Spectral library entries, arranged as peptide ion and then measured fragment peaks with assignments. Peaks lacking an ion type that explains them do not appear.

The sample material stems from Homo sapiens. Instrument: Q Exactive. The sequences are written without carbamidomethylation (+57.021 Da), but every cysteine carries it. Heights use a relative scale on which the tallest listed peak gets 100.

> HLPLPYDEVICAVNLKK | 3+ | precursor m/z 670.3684
{147.113, 14} y1
{183.149, 22} internal LP-CO
{200.139, 5} internal NL-CO
{211.144, 17} internal LP
{223.155, 87} a2
{228.134, 4} internal NL
{232.075, 4} internal CA
{233.128, 9} internal PY-CO
{242.185, 4} internal LK
{245.076, 10} internal DE
{251.150, 100} b2
{261.123, 6} internal PY
{275.206, 10} y2
{279.674, 6} b5++
{280.171, 4} b5++ 13C
{285.157, 5} internal AVN
{344.145, 4} internal DEV
{345.160, 5} internal ICA
{376.150, 27} internal PYD
{416.739, 8} y7++
{418.722, 4} b7++
{445.186, 4} internal CAVN
{461.286, 42} b4
{471.262, 4} internal PLPY
{473.281, 7} y8++
{483.240, 7} b8++
{502.333, 13} y4
{505.192, 16} internal PYDE
{522.818, 4} y9++
{586.287, 6} internal PLPYD
{601.404, 11} y5
{604.266, 7} internal PYDEV
{672.437, 18} y6
{715.333, 8} internal PLPYDE
{717.344, 4} internal PYDEVI
{721.404, 7} b6
{774.907, 55} y13++
{815.442, 4} y7-NH3
{831.451, 4} y14++
{832.470, 56} y7
{836.429, 16} b7
{879.972, 18} y15++
{928.524, 3} y8-NH3
{945.554, 43} y8
{965.472, 39} b8
{1044.618, 10} y9
{1064.544, 21} b9
{1173.671, 5} y10
{1174.663, 6} y10 13C
{1177.615, 5} b10
{1288.688, 11} y11
{1451.755, 4} y12
{1452.741, 5} y12 13C
{1548.791, 13} y13
{1549.818, 9} y13 13C
Assignment confidence: secure, 99%

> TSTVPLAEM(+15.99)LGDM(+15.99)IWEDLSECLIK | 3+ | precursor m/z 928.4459
{201.122, 7} internal TV
{211.144, 11} internal PL
{233.130, 5} internal M(+15.99)L-CO
{260.195, 14} y2
{261.127, 4} internal M(+15.99)L
{263.069, 4} internal DM(+15.99)
{272.123, 100} b3-H2O
{274.121, 6} internal CL
{282.180, 7} internal PLA
{290.133, 30} b3
{316.129, 6} internal WE
{320.090, 9} internal GDM(+15.99)
{348.122, 7} internal AEM(+15.99)
{361.207, 16} a4
{371.191, 60} b4-H2O
{373.278, 10} y3
{377.112, 8} internal SEC
{389.201, 21} b4
{403.162, 4} internal ECL
{411.222, 16} internal PLAE
{431.155, 9} internal WED
{433.174, 6} internal M(+15.99)LGD
{490.198, 6} internal LSEC
{533.310, 22} y4
{558.263, 13} internal PLAEM(+15.99)
{581.329, 4} b6-H2O
{638.303, 6} y10-NH3++
{644.346, 4} y5-H2O
{652.369, 6} b7-H2O
{662.352, 19} y5
{670.382, 4} b7
{671.346, 14} internal PLAEM(+15.99)L
{749.384, 41} y6
{862.466, 24} y7
{946.462, 5} b9
{977.497, 49} y8
{1041.525, 4} b10-H2O
{1088.521, 6} y9-H2O
{1089.519, 8} y9-NH3
{1106.536, 62} y9
{1166.061, 14} y20-CH4SO++
{1167.579, 4} b12-CH4SO
{1198.069, 15} y20++
{1231.595, 4} b12
{1289.610, 6} y22-NH3++
{1292.614, 72} y10
{1378.614, 8} b13
{1405.703, 12} y11
{1473.700, 4} b14-H2O
{1491.703, 8} b14
{1552.740, 5} y12
{1660.793, 5} y14-CH4SO
{1661.776, 4} y14-CH4SO 13C
{1724.777, 10} y14
{1837.846, 4} y15
{1838.858, 6} y15 13C
Assignment confidence: secure, 99%